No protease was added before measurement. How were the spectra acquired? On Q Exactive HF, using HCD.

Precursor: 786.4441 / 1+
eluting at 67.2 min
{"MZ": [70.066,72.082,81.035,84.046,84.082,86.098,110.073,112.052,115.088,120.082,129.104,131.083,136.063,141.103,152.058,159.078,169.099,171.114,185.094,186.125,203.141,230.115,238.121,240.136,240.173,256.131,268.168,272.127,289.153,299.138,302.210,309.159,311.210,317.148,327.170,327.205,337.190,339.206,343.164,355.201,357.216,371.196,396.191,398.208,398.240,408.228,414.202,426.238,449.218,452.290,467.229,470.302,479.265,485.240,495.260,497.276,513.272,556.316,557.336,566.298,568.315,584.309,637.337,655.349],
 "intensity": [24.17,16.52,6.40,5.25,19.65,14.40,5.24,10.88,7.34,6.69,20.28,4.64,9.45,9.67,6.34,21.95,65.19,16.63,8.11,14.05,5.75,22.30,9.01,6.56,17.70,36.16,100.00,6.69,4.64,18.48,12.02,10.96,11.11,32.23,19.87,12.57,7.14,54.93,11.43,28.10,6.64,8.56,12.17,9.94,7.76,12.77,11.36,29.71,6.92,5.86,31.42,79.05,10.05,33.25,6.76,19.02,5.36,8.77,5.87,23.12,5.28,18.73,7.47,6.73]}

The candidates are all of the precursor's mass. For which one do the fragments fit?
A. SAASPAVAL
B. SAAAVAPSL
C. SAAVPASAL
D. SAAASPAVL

Final answer: A, SAASPAVAL. Match counts for b and y ions: 11 for A, 5 for B, 8 for C and 6 for D.

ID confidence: 0.99
Assignments: 70.066: imm(P), 72.082: imm(V), 86.098: imm(L/I), 131.083: a2, 159.078: b2, 203.141: y2, 230.115: b3, 238.121: int(ASP-H2O), 256.131: int(ASP), 268.168: int(PAV), 289.153: a4, 299.138: b4-H2O, 302.210: y3, 317.148: b4, 327.170: int(AASP), 339.206: int(PAVA), 355.201: int(SPAV), 396.191: b5-H2O, 414.202: b5, 467.229: b6-H2O, 470.302: y5, 485.240: b6, 556.316: a7, 557.336: y6, 566.298: b7-H2O, 584.309: b7, 637.337: b8-H2O, 655.349: b8